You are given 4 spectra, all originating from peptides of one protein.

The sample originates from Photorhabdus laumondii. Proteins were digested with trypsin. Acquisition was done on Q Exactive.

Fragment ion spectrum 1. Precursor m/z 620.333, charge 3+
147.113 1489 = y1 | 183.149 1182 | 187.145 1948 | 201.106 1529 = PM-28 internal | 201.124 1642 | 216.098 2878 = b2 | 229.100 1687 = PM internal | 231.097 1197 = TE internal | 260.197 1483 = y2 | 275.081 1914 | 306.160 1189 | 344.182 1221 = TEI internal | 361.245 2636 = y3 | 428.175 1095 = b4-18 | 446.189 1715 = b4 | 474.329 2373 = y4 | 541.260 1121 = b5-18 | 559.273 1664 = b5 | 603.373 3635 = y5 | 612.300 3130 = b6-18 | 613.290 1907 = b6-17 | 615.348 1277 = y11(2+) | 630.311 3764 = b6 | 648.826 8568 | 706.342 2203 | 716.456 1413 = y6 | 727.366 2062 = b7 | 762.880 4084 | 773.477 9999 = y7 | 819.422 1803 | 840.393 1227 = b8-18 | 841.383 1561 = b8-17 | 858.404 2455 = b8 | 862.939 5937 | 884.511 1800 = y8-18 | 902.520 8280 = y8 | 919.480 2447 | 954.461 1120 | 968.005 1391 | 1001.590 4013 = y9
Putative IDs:
1. TNTEIAPMVEGIELTLK (prob. 99%)

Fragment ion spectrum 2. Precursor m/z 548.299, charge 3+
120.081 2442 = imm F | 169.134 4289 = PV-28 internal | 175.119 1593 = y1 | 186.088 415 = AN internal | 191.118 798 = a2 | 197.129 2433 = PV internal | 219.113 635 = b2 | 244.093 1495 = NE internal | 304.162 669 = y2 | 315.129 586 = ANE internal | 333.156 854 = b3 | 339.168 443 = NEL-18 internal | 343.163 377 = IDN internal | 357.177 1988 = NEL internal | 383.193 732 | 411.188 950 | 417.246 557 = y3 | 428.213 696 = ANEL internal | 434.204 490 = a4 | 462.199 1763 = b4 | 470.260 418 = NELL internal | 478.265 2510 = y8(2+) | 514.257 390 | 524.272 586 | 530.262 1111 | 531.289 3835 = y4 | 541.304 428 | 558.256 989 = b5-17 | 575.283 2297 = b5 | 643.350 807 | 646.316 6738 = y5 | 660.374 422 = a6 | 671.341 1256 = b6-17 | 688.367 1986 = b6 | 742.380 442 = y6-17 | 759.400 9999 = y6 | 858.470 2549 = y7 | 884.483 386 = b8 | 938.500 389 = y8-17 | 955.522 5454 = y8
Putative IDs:
1. FANELLPVIDNLER (prob. 99%)

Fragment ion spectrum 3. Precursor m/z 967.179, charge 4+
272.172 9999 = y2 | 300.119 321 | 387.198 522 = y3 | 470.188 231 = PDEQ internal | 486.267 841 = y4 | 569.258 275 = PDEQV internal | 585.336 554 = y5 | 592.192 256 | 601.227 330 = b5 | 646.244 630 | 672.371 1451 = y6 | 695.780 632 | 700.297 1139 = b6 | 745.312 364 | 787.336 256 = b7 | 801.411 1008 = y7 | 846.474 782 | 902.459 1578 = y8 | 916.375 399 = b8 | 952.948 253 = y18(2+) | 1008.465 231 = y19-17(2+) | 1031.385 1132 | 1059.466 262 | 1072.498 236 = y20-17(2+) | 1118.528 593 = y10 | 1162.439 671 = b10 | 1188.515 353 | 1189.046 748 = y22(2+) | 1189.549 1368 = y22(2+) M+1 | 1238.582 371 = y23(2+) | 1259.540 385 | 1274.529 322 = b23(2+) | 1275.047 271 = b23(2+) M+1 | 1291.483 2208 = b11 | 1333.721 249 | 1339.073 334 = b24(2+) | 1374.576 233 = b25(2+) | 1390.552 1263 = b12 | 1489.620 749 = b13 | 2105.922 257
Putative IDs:
1. MPDEQVSEDMEVVSEQQNSADKAEASETESVVDPR (prob. 95%)

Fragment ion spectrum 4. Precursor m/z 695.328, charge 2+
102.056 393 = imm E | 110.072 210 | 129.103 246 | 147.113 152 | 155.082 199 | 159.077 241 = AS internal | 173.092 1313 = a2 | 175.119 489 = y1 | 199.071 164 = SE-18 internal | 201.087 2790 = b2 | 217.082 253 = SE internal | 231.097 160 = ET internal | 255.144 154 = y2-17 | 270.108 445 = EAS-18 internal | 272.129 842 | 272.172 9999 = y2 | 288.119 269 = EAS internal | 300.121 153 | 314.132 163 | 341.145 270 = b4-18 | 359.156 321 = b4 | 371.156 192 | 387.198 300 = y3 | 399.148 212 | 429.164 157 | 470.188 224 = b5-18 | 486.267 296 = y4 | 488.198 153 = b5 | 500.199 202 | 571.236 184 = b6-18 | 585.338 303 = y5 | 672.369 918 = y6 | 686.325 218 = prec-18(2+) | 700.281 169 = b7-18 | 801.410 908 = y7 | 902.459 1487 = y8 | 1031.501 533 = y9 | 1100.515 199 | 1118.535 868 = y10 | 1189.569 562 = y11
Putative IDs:
1. AEASETESVVDPR (prob. 99%)

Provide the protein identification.
Protein GrpE (grpE, Q7N1U7).

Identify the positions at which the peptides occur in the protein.
MPDEQVSEDMEVVSEQQNSADKAEASETESVVDPR (8-42), AEASETESVVDPR (30-42), FANELLPVIDNLER (90-103), TNTEIAPMVEGIELTLK (111-127).

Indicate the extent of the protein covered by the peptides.
Coverage 34% (66/193 residues).